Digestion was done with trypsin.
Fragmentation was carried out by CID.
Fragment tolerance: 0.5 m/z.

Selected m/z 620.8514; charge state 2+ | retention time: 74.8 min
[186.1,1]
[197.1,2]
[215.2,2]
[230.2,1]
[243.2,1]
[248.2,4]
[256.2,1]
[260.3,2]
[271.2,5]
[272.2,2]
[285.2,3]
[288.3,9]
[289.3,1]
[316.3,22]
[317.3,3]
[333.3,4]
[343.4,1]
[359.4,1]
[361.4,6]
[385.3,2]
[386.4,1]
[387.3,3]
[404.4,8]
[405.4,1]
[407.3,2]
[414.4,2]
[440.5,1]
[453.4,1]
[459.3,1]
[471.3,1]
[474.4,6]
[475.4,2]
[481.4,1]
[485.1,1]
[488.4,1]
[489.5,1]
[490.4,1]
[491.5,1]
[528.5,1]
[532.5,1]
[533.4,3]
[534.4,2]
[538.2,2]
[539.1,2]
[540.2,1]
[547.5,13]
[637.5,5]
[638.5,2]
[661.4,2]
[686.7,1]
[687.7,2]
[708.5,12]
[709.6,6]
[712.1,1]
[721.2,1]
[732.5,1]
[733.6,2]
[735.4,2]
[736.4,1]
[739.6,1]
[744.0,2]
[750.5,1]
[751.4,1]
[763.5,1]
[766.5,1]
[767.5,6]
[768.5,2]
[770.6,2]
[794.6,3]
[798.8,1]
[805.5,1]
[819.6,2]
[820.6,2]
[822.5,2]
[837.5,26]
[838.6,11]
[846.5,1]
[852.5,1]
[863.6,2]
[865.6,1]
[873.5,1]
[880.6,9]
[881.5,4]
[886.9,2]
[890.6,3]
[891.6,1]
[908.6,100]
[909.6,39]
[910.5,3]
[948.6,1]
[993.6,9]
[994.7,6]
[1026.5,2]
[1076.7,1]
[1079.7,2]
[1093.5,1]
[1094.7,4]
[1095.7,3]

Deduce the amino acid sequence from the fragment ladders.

Precursor m/z = 620.8514, charge = 2+, neutral mass = 1239.688 Da.

In the y series, reading runs from the C-terminus and begins at water plus a proton (19.018):
y2 248.2: +229.2 = a gap that may be D + N, or K/Q + T (this step gives no order)
y3 361.4: +113.2 = L/I
y4 474.4: +113.0 = L/I
y5 637.5: +163.1 = Y
y6 708.5: +71.0 = A
y7 837.5: +129.0 = E
y8 908.6: +71.1 = A
Gap from the last y ion to MH+: 332.1 = unidentified residues

b series, reading in from the N-terminus, initial value a proton (1.007):
b ion 333.3: +332.3 = unidentified residues
b ion 404.4: +71.1 = A
b ion 533.4: +129.0 = E
b ion 767.5: +234.1 = a gap that may be A + Y, or F + S, or H + P, or M(+15.99) + S (this step gives no order)
b ion 880.6: +113.1 = L/I
b ion 993.6: +113.0 = L/I
b ion 1094.7: +101.1 = T
Gap from the last b ion to MH+ - H2O: 128.0 = K/Q

From these steps alone: (332.3 Da)AEAYLLT(K/Q). L is written for L/I.

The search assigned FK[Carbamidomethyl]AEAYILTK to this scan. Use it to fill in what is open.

332.3 = FK[Carbamidomethyl] (calculated 332.185)
Peptide mass: 1239.686 Da (calculated).

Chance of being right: 90%
Annotated peaks: 248.2 = y2, 316.3 = b2-NH3, 333.3 = b2, 361.4 = y3, 387.3 = b3-NH3, 404.4 = b3, 405.4 = b3 isotope, 474.4 = y4, 475.4 = y4 isotope, 533.4 = b4, 547.5 = y9++, 637.5 = y5, 638.5 = y5 isotope, 708.5 = y6, 709.6 = y6 isotope, 767.5 = b6, 768.5 = b6 isotope, 837.5 = y7, 838.6 = y7 isotope, 880.6 = b7, 881.5 = b7 isotope, 890.6 = y8-H2O, 908.6 = y8, 909.6 = y8 isotope, 993.6 = b8, 994.7 = b8 isotope, 1094.7 = b9, 1095.7 = b9 isotope